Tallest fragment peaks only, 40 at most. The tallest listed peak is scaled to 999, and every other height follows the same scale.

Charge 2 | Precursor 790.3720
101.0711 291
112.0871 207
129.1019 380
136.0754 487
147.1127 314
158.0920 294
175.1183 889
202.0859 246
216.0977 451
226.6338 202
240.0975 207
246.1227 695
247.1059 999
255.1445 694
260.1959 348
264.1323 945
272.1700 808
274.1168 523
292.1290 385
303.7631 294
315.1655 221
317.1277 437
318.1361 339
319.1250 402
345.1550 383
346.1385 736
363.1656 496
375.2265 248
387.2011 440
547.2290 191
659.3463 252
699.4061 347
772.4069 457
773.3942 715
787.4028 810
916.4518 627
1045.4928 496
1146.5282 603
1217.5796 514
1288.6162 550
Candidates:
1) QYAATEEGASQATPR, almost certain
Mods: none
Formula: C65H102N20O26
Monoisotopic mass: 1578.7274 Da
Share of listed intensity explained: 60%
Precursor neutral mass: 1578.729 Da
Ion assignments: a1 (101.0711), Imm-R-NH3 (112.0871), Imm-Y (136.0754), y1-NH3 (158.0920), y1 (175.1183), int(SQ) (216.0977), y2-NH3 (255.1445), a2 (264.1323), y2 (272.1700), b2-H2O (274.1168), b2 (292.1290), b3-H2O (345.1550), b3-NH3 (346.1385), b3 (363.1656), y6 (659.3463), y8 (787.4028), y9 (916.4518), y10 (1045.4928), y11 (1146.5282), y12 (1217.5796), y13 (1288.6162)

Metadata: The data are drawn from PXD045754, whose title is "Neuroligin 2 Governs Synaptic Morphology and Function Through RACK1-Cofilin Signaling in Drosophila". The sample was sourced from Drosophila melanogaster. Experimental condition: extract: affinity pull-down. Protein digestion was performed with trypsin. Setup: Q Exactive, HCD.